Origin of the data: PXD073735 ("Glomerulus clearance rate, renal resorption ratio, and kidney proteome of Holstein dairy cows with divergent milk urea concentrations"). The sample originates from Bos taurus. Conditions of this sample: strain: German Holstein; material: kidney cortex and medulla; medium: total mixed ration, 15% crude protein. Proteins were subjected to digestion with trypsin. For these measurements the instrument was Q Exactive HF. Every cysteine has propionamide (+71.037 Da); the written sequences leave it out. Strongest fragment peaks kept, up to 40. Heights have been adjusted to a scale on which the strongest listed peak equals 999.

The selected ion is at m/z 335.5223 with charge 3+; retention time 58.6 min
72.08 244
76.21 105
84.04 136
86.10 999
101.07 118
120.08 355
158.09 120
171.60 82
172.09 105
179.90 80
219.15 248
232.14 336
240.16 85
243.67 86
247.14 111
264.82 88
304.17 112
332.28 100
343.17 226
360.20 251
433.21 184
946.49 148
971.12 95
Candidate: VFGLDIQGR
Chance of being right: 0.99
Modified residues: none
Formula: C45H73N13O13
Monoisotopic mass: 1003.5451 Da
Precursor mass error: -0.0 ppm
Intensity explained: 80%
Bond coverage: 4 of 8
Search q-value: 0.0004
Protein match: Mitochondrial amidoxime reducing component 2 (MTARC2, Q1LZH1)
Location: 150-158
Protein's organism: Bos taurus
Precursor neutral mass: 1003.545 Da
Stretches of unproven order: V1-F2, L4-I6, G8-R9
Peak assignments:
72.08 244 Imm-V
76.21 105 unknown
84.04 136 Imm-Q-NH3
86.10 999 Imm-L/I
101.07 118 Imm-Q
120.08 355 Imm-F
158.09 120 y1-NH3
171.60 82 unknown
172.09 105 y3-NH3++
179.90 80 unknown
219.15 248 a2
232.14 336 y2
240.16 85 unknown
243.67 86 unknown
247.14 111 b2
264.82 88 unknown
304.17 112 b3
332.28 100 unknown
343.17 226 y3-NH3
360.20 251 y3
433.21 184 int FGLD
946.49 148 unknown
971.12 95 unknown